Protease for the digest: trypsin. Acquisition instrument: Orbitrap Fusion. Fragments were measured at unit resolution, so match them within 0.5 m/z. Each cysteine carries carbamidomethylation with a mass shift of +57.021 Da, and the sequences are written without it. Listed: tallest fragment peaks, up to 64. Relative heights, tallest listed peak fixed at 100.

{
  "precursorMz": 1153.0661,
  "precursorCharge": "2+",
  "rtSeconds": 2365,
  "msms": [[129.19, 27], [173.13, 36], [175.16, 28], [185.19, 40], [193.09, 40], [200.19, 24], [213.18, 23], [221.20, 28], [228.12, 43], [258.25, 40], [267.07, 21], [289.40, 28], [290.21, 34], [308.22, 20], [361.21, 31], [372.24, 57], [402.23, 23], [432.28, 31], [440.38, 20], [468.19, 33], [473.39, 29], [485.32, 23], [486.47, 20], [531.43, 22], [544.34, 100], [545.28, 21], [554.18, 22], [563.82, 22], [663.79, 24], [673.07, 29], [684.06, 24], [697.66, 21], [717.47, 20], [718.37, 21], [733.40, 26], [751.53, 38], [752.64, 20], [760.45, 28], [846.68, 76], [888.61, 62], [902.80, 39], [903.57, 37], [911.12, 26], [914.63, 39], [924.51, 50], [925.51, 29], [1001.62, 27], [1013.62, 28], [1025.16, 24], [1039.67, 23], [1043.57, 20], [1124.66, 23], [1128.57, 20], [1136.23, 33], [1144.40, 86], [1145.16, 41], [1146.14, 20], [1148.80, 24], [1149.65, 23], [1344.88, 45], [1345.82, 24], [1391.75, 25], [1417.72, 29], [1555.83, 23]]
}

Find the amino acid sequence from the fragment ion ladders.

Precursor m/z = 1153.0661, charge = 2+, neutral mass = 2304.118 Da.

y ladder, read from the C-terminal end, beginning with water plus a proton (19.018):
y1 175.16: +156.14 = R
y2 289.40: +114.24 = N
y3 402.23: +112.83 = L/I
y4 473.39: +71.16 = A
y5 544.34: +70.95 = A
y7 760.45: +216.11 = a gap that fits D + T, or E + S (order open)
y8 888.61: +128.16 = K/Q
y9 1001.62: +113.01 = L/I
y10 1148.80: +147.18 = F
y12 1391.75: +242.95 = a gap that fits D + K/Q, or E + N, or G + W, or R + S (order open)
Mass difference, last y ion to MH+: 913.37 = a gap of unknown composition

Starting from a proton (1.007), the b series reads from the N-terminus:
b ion 258.25: +257.24 = a gap that fits A + W, or C(+57.02) + P, or E + K/Q, or R + T (order open)
b ion 372.24: +113.99 = N
b ion 485.32: +113.08 = L/I
b ion 751.53: +266.21 = a gap that fits E + H (order open)
b ion 914.63: +163.10 = Y
b ion 1043.57: +128.94 = E
b ion 1417.72: +374.15 = a gap of unknown composition

Across the two ladders, b 1043.57 to the complement of y 1148.80: 113.76 = N

Result: (257.24 Da)NL(266.21 Da)YENFL(K/Q)(216.11 Da)AALNR, incomplete where a mass is shown. I and L are not distinguished.

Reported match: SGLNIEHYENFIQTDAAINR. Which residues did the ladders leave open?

257.24: SGL, 257.138 by calculation
266.21: EH, 266.102 by calculation
216.11: TD, 216.075 by calculation
The whole peptide comes to 2304.113 Da, against 2304.118 measured.

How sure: very high, 99%
Annotation: 175.16 -> y1, 258.25 -> b3, 289.40 -> y2, 372.24 -> b4, 402.23 -> y3, 468.19 -> b5-NH3, 473.39 -> y4, 485.32 -> b5, 544.34 -> y5, 545.28 -> y5 M+1, 733.40 -> b7-H2O, 751.53 -> b7, 752.64 -> b7 M+1, 760.45 -> y7, 846.68 -> y14++, 888.61 -> y8, 911.12 -> y15++, 914.63 -> b8, 1001.62 -> y9, 1043.57 -> b9, 1144.40 -> precursor-H2O++, 1148.80 -> y10, 1391.75 -> y12, 1417.72 -> b12